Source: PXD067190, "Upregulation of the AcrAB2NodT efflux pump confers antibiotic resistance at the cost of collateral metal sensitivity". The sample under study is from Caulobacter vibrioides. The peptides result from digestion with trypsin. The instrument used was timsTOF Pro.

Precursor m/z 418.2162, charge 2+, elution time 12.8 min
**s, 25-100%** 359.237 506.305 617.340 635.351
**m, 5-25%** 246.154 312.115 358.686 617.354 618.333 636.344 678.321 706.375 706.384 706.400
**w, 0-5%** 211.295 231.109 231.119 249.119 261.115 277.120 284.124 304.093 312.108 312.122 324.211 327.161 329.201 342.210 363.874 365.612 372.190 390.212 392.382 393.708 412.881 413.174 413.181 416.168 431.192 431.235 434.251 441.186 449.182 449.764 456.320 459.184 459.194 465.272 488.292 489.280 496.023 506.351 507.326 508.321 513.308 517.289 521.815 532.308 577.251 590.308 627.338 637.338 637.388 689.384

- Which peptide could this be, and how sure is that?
    EAEFLAR 99%

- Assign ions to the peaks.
  246.154 = y2 | 359.237 = y3 | 506.305 = y4 | 635.351 = y5 | 706.384 = y6 | 342.210 = y3-NH3 | 488.292 = y4-H2O | 489.280 = y4-NH3 | 617.340 = y5-H2O | 312.122 = b3-H2O | 459.184 = b4-H2O

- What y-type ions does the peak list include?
  y2, y3, y4, y5 and y6.

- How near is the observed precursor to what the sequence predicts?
  The theoretical value, m/z 418.2191, yields a relative error of -6.8 ppm.

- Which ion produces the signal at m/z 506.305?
  The peak at m/z 506.305 comes from y4, that is, the last 4 residues (FLAR), charge 1+.